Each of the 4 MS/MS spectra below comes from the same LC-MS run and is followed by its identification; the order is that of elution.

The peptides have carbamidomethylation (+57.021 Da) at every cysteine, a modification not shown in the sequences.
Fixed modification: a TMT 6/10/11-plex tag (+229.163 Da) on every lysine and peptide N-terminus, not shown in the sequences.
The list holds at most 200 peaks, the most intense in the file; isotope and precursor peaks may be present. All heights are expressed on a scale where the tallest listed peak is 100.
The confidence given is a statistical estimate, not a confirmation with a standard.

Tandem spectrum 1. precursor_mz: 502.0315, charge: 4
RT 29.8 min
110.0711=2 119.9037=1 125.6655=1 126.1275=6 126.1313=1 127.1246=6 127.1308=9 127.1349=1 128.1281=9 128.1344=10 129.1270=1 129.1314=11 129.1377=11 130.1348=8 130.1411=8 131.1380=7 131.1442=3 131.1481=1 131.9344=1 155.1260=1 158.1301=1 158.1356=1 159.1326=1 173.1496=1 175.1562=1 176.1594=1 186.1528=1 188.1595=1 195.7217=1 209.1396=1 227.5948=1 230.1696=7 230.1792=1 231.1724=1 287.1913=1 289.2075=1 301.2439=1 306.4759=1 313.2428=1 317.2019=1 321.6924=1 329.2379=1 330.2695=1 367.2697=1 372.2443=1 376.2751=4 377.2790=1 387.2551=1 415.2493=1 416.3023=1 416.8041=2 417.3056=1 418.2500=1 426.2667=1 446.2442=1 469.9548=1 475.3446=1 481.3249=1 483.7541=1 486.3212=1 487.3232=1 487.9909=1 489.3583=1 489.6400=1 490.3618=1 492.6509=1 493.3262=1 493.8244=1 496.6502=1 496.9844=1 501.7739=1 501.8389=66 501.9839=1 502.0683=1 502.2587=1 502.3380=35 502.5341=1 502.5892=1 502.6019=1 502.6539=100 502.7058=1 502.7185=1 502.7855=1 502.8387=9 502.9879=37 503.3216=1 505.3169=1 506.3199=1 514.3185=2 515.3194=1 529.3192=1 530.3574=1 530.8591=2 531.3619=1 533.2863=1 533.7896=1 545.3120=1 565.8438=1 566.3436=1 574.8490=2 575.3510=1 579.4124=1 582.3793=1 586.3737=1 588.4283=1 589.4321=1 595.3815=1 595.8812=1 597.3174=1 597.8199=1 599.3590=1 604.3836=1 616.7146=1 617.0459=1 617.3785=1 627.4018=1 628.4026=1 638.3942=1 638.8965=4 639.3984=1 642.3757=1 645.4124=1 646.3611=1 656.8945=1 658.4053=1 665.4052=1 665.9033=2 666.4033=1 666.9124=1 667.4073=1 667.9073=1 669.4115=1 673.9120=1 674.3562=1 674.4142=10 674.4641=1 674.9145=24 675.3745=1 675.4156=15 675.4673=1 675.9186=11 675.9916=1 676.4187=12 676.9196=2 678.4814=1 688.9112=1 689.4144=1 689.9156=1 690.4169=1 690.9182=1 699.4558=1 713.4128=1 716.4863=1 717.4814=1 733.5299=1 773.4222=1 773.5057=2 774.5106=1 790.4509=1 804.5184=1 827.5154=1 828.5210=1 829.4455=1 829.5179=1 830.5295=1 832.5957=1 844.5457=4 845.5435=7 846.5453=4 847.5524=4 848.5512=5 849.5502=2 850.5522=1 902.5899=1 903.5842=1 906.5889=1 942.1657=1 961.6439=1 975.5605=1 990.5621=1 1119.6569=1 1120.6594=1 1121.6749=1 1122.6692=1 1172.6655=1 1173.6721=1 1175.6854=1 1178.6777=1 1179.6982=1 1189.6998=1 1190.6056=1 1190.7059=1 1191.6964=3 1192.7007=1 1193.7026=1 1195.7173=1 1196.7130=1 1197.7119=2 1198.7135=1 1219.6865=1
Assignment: AAPISCHVQVAHEK
ID confidence: 0.90
PTMs: only the fixed ones
Theoretical neutral mass: 2004.0981 Da
Share of listed intensity explained: 20%
From protein: Glucokinase regulatory protein (Gckr, Q91X44)
Precursor neutral mass: 2004.097 Da
Peak identities:
129.1377,reporter ion
129.1314,reporter ion
128.1344,reporter ion
128.1281,reporter ion
127.1308,reporter ion
130.1411,reporter ion
130.1348,reporter ion
230.1696,intact tag
131.1380,reporter ion
127.1246,reporter ion
126.1275,reporter ion
376.2751,y1+
131.1442,reporter ion
110.0711,immonium H
372.2443,b2+
377.2790,y1+ isotope
505.3169,y2+
483.7541,b7++
597.3174,b9++
231.1724,intact tag isotope
126.1313,reporter ion
127.1349,reporter ion
713.4128,y4+
597.8199,b9++ isotope
829.4455,b6+
506.3199,y2+ isotope
642.3757,y3+
321.6924,y3++
533.2863,b8++
669.4115,b5+
582.3793,b4+
131.1481,reporter ion
129.1270,reporter ion
Probably mixed in: SEVEVKK, charge 3, m/z 502.65; its peaks: b2+ 446.2442, b3+ 545.3120, b4+ 674.3562, y2+ 733.5299, b5+ 773.4222, y3+ 832.5957, y4+ 961.6439

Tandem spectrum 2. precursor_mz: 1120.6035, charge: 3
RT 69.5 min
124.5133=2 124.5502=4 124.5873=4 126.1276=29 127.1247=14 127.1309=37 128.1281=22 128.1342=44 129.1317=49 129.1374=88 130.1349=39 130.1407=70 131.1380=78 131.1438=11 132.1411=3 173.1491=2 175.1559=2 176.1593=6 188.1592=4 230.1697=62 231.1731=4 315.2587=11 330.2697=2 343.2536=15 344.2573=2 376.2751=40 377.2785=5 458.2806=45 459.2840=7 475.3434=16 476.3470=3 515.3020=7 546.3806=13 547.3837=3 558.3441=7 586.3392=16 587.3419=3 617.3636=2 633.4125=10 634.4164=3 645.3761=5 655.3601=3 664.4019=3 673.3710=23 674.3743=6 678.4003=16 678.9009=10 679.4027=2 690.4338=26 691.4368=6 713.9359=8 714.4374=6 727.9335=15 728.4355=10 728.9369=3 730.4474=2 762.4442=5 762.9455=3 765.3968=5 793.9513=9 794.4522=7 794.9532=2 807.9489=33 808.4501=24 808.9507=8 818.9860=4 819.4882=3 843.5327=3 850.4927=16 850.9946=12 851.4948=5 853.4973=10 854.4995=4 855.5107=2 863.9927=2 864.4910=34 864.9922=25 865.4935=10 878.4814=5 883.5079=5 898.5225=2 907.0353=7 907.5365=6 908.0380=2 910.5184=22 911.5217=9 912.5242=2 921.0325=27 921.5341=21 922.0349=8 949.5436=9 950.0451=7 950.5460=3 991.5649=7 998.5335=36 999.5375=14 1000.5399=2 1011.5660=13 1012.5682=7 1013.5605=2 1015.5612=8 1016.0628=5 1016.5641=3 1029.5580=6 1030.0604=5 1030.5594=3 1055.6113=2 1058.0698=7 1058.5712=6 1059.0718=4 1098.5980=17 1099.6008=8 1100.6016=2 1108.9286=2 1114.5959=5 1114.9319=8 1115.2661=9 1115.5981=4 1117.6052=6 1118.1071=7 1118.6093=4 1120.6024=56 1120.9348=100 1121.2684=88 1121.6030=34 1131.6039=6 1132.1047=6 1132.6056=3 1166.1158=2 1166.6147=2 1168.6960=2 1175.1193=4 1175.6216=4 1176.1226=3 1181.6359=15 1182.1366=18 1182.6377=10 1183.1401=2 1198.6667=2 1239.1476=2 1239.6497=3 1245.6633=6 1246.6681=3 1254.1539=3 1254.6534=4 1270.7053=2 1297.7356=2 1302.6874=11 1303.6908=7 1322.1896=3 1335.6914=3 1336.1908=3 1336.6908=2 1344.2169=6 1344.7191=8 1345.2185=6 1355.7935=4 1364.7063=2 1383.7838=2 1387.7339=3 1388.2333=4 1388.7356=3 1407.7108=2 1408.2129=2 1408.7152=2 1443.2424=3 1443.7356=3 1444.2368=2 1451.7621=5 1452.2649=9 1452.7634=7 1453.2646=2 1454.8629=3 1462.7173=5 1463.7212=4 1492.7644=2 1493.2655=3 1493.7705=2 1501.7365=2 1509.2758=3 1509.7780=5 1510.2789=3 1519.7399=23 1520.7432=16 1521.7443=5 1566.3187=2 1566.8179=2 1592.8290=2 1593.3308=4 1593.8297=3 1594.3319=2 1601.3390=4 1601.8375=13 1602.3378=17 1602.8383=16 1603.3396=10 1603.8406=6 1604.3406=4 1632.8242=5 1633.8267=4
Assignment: IDGASPLDKVCLIGCGFSTGYGSAVK
ID confidence: 0.99
PTMs: only the fixed ones
Theoretical neutral mass: 3358.7874 Da
Share of listed intensity explained: 87%
From protein: Alcohol dehydrogenase 1 (Adh1, P00329)
Precursor neutral mass: 3358.789 Da
Peak identities:
1120.9348,p+++ isotope
129.1374,reporter ion
1121.2684,p+++ 2nd isotope
131.1380,reporter ion
130.1407,reporter ion
230.1697,intact tag
1120.6024,p+++
129.1317,reporter ion
458.2806,b2+
128.1342,reporter ion
376.2751,y1+
130.1349,reporter ion
127.1309,reporter ion
998.5335,b8+
864.4910,b12++
1121.6030,p+++ 3rd isotope
807.9489,b11++
126.1276,reporter ion
921.0325,b13++
690.4338,y5+
864.9922,b12++ isotope
808.4501,b11++ isotope
1519.7399,y13+
673.3710,b5+
910.5184,y7+
128.1281,reporter ion
921.5341,b13++ isotope
1182.1366,y18++ isotope
1098.5980,y9+
1520.7432,y13+ isotope
678.4003,b9++
586.3392,b4+
475.3434,y2+
727.9335,b10++
1181.6359,y18++
343.2536,b1+
127.1247,reporter ion
999.5375,b8+ isotope
1011.5660,y8+
546.3806,y3+
131.1438,reporter ion
315.2587,a1+
1302.6874,y11+
633.4125,y4+
865.4935,b12++ 2nd isotope
1182.6377,y18++ 2nd isotope
678.9009,b9++ isotope
853.4973,y6+
728.4355,b10++ isotope
1452.2649,y24++ isotope
1115.2661,p-H2O+++ 2nd isotope
911.5217,y7+ isotope
949.5436,b14++
1099.6008,y9+ isotope
1114.9319,p-H2O+++ isotope
1344.7191,y21++ isotope
808.9507,b11++ 2nd isotope
922.0349,b13++ 2nd isotope
558.3441,a4+
515.3020,b3+
1452.7634,y24++ 2nd isotope
950.0451,b14++ isotope
1058.0698,b16++
1012.5682,y8+ isotope
459.2840,b2+ isotope
1303.6908,y11+ isotope
1132.1047,b17++ isotope
691.4368,y5+ isotope
1058.5712,b16++ isotope
1245.6633,y10+
1029.5580,b15++
674.3743,b5+ isotope
1131.6039,b17++
1345.2185,y21++ 2nd isotope
1344.2169,y21++
1451.7621,y24++
1521.7443,y13+ 2nd isotope
1030.0604,b15++ isotope
645.3761,a5+
377.2785,y1+ isotope
1462.7173,y12+
1632.8242,y14+
1509.7780,y25++ isotope
883.5079,b7+
1114.5959,p-H2O+++
1463.7212,y12+ isotope
1115.5981,p-H2O+++ 3rd isotope
1175.6216,b18++ isotope
1175.1193,b18++
1633.8267,y14+ isotope
231.1731,intact tag isotope
1388.2333,y22++ isotope
1355.7935,b9+
1059.0718,b16++ 2nd isotope
1254.6534,b20++ isotope
854.4995,y6+ isotope
1132.6056,b17++ 2nd isotope
1454.8629,b10+
1336.1908,b21++ isotope
587.3419,b4+ isotope
1176.1226,b18++ 2nd isotope
1510.2789,y25++ 2nd isotope
1493.2655,b25++ isotope
1443.7356,b24++ isotope
950.5460,b14++ 2nd isotope
1030.5594,b15++ 2nd isotope
476.3470,y2+ isotope
655.3601,b5-H2O+
1246.6681,y10+ isotope
634.4164,y4+ isotope
1388.7356,y22++ 2nd isotope
1254.1539,b20++
728.9369,b10++ 2nd isotope
1443.2424,b24++
547.3837,y3+ isotope
1387.7339,y22++
1239.6497,y19++ isotope
1335.6914,b21++
132.1411,reporter ion isotope
1509.2758,y25++
855.5107,a7+
1336.6908,b21++ 2nd isotope
730.4474,internal KVCL
1501.7365,y13-H2O+
1000.5399,b8+ 2nd isotope
912.5242,y7+ 2nd isotope
1183.1401,y18++ 3rd isotope
1453.2646,y24++ 3rd isotope
1444.2368,b24++ 2nd isotope
1408.2129,b23++ isotope
1239.1476,y19++
1166.6147,b18-H2O++ isotope
1407.7108,b23++
679.4027,b9++ 2nd isotope
617.3636,internal KVC
1493.7705,b25++ 2nd isotope
1408.7152,b23++ 2nd isotope
1100.6016,y9+ 2nd isotope
1166.1158,b18-H2O++
344.2573,b1+ isotope
1492.7644,b25++

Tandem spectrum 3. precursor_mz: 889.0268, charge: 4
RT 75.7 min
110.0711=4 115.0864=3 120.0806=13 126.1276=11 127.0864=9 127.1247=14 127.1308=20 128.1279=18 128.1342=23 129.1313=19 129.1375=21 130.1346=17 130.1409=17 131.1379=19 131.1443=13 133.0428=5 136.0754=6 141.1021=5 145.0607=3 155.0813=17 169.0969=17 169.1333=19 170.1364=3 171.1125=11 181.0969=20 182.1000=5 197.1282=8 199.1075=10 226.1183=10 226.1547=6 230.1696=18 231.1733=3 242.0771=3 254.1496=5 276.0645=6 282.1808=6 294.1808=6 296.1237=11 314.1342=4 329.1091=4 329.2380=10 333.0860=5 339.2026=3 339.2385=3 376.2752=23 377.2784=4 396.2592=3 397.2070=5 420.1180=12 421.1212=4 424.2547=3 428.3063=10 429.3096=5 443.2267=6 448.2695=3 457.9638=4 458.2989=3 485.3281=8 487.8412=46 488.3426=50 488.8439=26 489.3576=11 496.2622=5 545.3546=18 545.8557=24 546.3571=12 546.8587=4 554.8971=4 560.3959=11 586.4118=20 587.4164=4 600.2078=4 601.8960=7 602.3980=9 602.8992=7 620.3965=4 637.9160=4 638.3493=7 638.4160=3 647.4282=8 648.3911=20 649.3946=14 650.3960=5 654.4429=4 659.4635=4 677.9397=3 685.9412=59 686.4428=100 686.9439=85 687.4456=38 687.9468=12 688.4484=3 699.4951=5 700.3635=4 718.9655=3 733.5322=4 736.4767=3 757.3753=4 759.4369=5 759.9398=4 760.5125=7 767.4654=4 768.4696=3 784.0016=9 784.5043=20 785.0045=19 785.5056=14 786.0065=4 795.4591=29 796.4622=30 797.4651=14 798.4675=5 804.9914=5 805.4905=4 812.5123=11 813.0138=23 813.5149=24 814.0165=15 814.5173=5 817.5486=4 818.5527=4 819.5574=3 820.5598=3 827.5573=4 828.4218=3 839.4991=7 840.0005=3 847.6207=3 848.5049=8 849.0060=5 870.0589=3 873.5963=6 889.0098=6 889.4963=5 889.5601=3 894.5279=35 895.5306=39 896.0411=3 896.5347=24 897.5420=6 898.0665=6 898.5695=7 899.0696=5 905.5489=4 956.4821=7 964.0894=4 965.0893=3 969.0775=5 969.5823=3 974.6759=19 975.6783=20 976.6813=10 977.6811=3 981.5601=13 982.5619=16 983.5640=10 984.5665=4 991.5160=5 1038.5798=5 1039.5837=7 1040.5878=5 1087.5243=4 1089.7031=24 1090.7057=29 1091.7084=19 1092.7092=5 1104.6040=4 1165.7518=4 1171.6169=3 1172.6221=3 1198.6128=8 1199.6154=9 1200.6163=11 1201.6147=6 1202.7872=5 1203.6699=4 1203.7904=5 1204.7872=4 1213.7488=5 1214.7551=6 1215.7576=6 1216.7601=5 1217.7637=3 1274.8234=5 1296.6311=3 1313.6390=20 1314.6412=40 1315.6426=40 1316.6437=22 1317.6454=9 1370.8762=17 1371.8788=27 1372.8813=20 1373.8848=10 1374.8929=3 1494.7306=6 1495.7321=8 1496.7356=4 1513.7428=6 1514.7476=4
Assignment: KVPILVAQEGDSLQQLNDSSVIISALK
ID confidence: 0.90
PTMs: only the fixed ones
Theoretical neutral mass: 3552.0747 Da
Share of listed intensity explained: 15%
From protein: Prostaglandin E synthase 2 (Ptges2, Q8BWM0)
Precursor neutral mass: 3552.078 Da
Peak identities:
376.2752,y1+
128.1342,reporter ion
129.1375,reporter ion
127.1308,reporter ion
131.1379,reporter ion
129.1313,reporter ion
230.1696,intact tag
128.1279,reporter ion
130.1346,reporter ion
130.1409,reporter ion
127.1247,reporter ion
131.1443,reporter ion
489.3576,y2+
126.1276,reporter ion
560.3959,y3+
647.4282,y4+
848.5049,b12++
839.4991,b12-H2O++
760.5125,y5+
873.5963,y6+
849.0060,b12++ isotope
804.9914,b11++
969.0775,b14++
654.4429,b8++
554.8971,b6++
377.2784,y1+ isotope
805.4905,b11++ isotope
840.0005,b12-H2O++ isotope
718.9655,b9++
969.5823,b14++ isotope
231.1733,intact tag isotope

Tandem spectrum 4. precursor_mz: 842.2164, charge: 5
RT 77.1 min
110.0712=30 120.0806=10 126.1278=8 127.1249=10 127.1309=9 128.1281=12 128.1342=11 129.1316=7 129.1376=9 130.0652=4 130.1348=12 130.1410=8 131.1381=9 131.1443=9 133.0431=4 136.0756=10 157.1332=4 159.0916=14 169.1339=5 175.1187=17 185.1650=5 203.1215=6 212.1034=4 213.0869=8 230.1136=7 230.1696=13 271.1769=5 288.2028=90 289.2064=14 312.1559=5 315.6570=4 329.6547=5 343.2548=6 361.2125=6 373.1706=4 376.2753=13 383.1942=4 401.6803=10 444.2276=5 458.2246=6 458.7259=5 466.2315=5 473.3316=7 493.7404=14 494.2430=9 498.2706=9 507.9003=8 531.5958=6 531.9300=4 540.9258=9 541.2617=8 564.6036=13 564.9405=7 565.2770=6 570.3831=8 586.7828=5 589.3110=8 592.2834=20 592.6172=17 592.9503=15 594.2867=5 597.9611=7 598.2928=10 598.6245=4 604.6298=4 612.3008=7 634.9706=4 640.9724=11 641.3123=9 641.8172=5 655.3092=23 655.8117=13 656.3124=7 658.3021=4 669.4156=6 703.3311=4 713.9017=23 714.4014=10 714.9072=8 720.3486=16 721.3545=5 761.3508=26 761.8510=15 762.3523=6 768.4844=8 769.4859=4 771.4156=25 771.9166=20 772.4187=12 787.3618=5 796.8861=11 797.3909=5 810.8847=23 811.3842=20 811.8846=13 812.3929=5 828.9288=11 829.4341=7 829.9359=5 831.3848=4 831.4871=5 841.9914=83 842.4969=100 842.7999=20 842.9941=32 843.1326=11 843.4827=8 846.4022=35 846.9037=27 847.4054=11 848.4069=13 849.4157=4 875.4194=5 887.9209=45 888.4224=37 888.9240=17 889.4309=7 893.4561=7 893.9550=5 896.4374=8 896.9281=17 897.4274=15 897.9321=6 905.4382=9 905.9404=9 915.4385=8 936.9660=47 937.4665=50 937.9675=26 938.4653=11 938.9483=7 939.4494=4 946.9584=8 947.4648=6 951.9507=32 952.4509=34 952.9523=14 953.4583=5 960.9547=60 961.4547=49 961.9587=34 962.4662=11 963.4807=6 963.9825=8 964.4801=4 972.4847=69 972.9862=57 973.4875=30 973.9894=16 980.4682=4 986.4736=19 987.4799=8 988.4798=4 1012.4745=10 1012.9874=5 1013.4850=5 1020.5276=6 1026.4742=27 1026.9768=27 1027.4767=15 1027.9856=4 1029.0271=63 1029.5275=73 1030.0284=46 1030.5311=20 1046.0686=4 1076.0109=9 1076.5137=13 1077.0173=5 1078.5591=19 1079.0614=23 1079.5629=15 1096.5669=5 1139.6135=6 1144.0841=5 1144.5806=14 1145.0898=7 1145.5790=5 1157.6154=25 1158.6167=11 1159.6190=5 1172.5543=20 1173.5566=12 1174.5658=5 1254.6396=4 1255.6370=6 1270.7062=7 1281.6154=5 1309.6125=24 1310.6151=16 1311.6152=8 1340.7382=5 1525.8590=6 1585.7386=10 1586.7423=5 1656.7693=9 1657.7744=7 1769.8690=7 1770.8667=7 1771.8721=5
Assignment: MHCSGLAWHPDVATQMVLASEDDRLPVIQMWDLR
ID confidence: 0.99
PTMs: only the fixed ones
Theoretical neutral mass: 4206.0474 Da
Share of listed intensity explained: 76%
From protein: Protein transport protein Sec31A (Sec31a, Q3UPL0)
Precursor neutral mass: 4206.046 Da
Peak identities:
288.2028,y2+
1029.5275,y17++ isotope
972.4847,y16++
1029.0271,y17++
960.9547,b15++
972.9862,y16++ isotope
937.4665,y15++ isotope
961.4547,b15++ isotope
936.9660,y15++
1030.0284,y17++ 2nd isotope
887.9209,b14-H2O++
888.4224,b14-H2O++ isotope
846.4022,b13++
961.9587,b15++ 2nd isotope
952.4509,b15-H2O++ isotope
951.9507,b15-H2O++
110.0712,immonium H
973.4875,y16++ 2nd isotope
846.9037,b13++ isotope
1026.4742,b16++
1026.9768,b16++ isotope
761.3508,b11++
937.9675,y15++ 2nd isotope
771.4156,y12++
1157.6154,y9+
1309.6125,b9+
1079.0614,y18++ isotope
655.3092,b9++
713.9017,y11++
810.8847,b12++
1172.5543,b8+
771.9166,y12++ isotope
811.3842,b12++ isotope
1030.5311,y17++ 3rd isotope
1078.5591,y18++
986.4736,b7+
175.1187,y1+
896.9281,b14++
888.9240,b14-H2O++ 2nd isotope
720.3486,y5+
1310.6151,b9+ isotope
973.9894,y16++ 3rd isotope
761.8510,b11++ isotope
897.4274,b14++ isotope
1079.5629,y18++ 2nd isotope
1027.4767,b16++ 2nd isotope
159.0916,immonium W
952.9523,b15-H2O++ 2nd isotope
493.7404,b7++
289.2064,y2+ isotope
1144.5806,y19++ isotope
655.8117,b9++ isotope
811.8846,b12++ 2nd isotope
1076.5137,b17++ isotope
230.1696,intact tag
564.6036,b13+++
848.4069,y6+
128.1281,reporter ion
1173.5566,b8+ isotope
130.1348,reporter ion
772.4187,y12++ 2nd isotope
828.9288,y13++
847.4054,b13++ 2nd isotope
128.1342,reporter ion
1158.6167,y9+ isotope
640.9724,b15+++
962.4662,b15++ 3rd isotope
938.4653,y15++ 3rd isotope
714.4014,y11++ isotope
401.6803,b5++
598.2928,b14+++
127.1249,reporter ion
494.2430,b7++ isotope
131.1381,reporter ion
498.2706,b2+
540.9258,b12+++
131.1443,reporter ion
641.3123,b15+++ isotope
127.1309,reporter ion
1076.0109,b17++
129.1376,reporter ion
915.4385,b6+
507.9003,b11+++
213.0869,internal PD
130.1410,reporter ion
1311.6152,b9+ 2nd isotope
589.3110,y4+
541.2617,b12+++ isotope
987.4799,b7+ isotope
126.1278,reporter ion
714.9072,y11++ 2nd isotope
564.9405,b13+++ isotope
612.3008,internal PDVATQ
1145.0898,y19++ 2nd isotope
893.4561,y14++
1270.7062,y10+
656.3124,b9++ 2nd isotope
889.4309,b14-H2O++ 3rd isotope
129.1316,reporter ion
230.1136,internal TQ
829.4341,y13++ isotope
897.9321,b14++ 2nd isotope
361.2125,b1+
458.2246,b6++
565.2770,b13+++ 2nd isotope
762.3523,b11++ 2nd isotope
953.4583,b15-H2O++ 3rd isotope
1144.0841,y19++
312.1559,internal PDV
1159.6190,y9+ 2nd isotope
329.6547,b3++
1174.5658,b8+ 2nd isotope
1077.0173,b17++ 2nd isotope
829.9359,y13++ 2nd isotope
893.9550,y14++ isotope
586.7828,b8++
721.3545,y5+ isotope
458.7259,b6++ isotope
271.1769,y2-NH3+
1281.6154,a9+
812.3929,b12++ 3rd isotope
849.4157,y6+ isotope
598.6245,b14+++ isotope
133.0431,immonium C(cam)
373.1706,b4++
831.3848,y6-NH3+
658.3021,b3+
383.1942,internal PDVA
988.4798,b7+ 2nd isotope
1027.9856,b16++ 3rd isotope
212.1034,internal TQ-H2O

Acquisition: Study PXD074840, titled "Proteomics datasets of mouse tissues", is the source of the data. Organism(s): Mus musculus. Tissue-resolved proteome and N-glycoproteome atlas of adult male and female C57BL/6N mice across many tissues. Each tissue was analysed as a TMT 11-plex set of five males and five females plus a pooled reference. Sample details: strain: C57BL/6N; sex: male and female mixed in TMT set. The protease used was trypsin. MS2 spectra: HCD, acquired on Orbitrap Exploris 240.